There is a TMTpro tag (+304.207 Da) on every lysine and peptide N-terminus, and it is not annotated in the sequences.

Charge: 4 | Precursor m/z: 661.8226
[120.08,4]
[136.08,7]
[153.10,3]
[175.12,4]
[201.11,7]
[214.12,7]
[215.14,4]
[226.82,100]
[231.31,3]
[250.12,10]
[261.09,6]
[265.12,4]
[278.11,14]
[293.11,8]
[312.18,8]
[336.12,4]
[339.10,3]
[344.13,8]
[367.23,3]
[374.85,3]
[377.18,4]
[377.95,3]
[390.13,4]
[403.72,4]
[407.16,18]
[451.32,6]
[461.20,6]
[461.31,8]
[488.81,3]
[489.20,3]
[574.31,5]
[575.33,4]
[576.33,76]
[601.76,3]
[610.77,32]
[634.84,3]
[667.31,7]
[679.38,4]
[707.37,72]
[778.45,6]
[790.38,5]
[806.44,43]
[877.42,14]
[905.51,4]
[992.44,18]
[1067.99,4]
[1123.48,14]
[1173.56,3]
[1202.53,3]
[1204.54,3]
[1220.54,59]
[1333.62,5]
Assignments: 175.12 = y1 +R, 312.18 = y2 +H, 574.31 = y4 +YV, 790.38 = y6 +ES, 877.42 = y7 +S, 992.44 = y8 +D, 1123.48 = y9 +M, 1220.54 = y10 +P, 610.77 = y10^2, 1333.62 = y11 +L, 667.31 = y11^2, 461.31 = b2 +GV, 576.33 = b3 +D, 707.37 = b4 +M, 806.44 = b5 +V, 905.51 = b6 +V, 1202.53 = y10-18, 601.76 = y10-18^2, 679.38 = a4, 778.45 = a5, 214.12 = internal-VN, 250.12 = internal-NY-28, 265.12 = internal-YE-28, 278.11 = internal-NY, 293.11 = internal-YE, 344.13 = internal-PMD, 377.18 = internal-VNY, 407.16 = internal-NYE, 136.08 = immonium Y
Proposed peptide: GVDMVVNYELPMDSESYVHR, secure, 99%
Formula: C109[13C]7H179N27[15N]2O37S2
Theoretical neutral mass: 2643.2634 Da
Error: -0.8 ppm
Backbone bonds with an ion: 14 of 19
Source protein: ATP-dependent RNA helicase (rhlB, Q6MHS8)
Position in protein: 331-350
Species: Bdellovibrio bacteriovorus
Observed mass: 2643.261 Da

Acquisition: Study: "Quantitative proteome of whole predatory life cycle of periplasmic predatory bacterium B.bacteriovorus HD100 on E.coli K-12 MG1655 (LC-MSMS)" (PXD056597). Sample species: Bdellovibrio bacteriovorus HD100. Sample details: strain: HD100 and K-12 MG1655; material: cell pellet; genotype: wild type; medium: Ca/HEPES buffer. Proteolysis was carried out with trypsin. Data acquired on Orbitrap Fusion Lumos.